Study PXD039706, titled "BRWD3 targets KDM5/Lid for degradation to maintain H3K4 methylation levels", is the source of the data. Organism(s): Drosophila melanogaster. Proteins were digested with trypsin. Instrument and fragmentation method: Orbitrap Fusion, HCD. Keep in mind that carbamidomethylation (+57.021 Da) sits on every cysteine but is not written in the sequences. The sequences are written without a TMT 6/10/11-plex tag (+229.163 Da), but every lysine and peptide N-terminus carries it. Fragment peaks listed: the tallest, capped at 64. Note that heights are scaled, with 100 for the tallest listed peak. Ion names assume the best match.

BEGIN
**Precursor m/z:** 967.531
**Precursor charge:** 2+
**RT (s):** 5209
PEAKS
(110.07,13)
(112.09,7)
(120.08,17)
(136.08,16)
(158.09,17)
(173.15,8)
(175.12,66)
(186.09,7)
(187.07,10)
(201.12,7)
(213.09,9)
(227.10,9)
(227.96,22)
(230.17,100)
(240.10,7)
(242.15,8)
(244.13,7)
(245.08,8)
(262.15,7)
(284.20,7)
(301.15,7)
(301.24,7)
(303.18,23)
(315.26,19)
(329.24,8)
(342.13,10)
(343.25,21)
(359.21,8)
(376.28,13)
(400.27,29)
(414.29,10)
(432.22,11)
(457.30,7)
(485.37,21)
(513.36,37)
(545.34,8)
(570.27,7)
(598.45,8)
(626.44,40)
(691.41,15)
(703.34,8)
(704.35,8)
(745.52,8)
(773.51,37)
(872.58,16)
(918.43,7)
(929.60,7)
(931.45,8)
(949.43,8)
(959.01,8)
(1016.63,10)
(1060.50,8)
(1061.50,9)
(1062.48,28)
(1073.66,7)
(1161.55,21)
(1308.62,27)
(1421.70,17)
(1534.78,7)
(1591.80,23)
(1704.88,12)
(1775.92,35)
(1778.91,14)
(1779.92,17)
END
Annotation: y1 = 175.12, y3 = 303.18, y4 = 432.22, y10 = 918.43, y12 = 1062.48, y13 = 1161.55, y14 = 1308.62, y15 = 1421.70, y16 = 1534.78, y17 = 1591.80, b1 = 343.25, b2 = 400.27, b3 = 513.36, b4 = 626.44, b5 = 773.51, b6 = 872.58, b7 = 929.60, b8 = 1016.63, y1-NH3 = 158.09, a1 = 315.26, a3 = 485.37, a4 = 598.45, a5 = 745.52, precursor-NH3++ = 959.01, GE internal = 187.07, VGS internal = 244.13, GLL internal = 284.20, VGSG internal = 301.15, imm. R-NH3 = 112.09, imm. F = 120.08, intact tag = 230.17
Proposed sequence: LGLLFVGSGVSGGEEGAR
Posterior probability: 99%
Modifications: only the fixed ones | Chemical formula: C82[13C]4H141N22[15N]O27 | Calculated mass: 1933.0472 Da | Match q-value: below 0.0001 | Taxon: Drosophila melanogaster | Observed mass: 1933.047 Da | Stretches of unproven order: G9-E14, G16-A17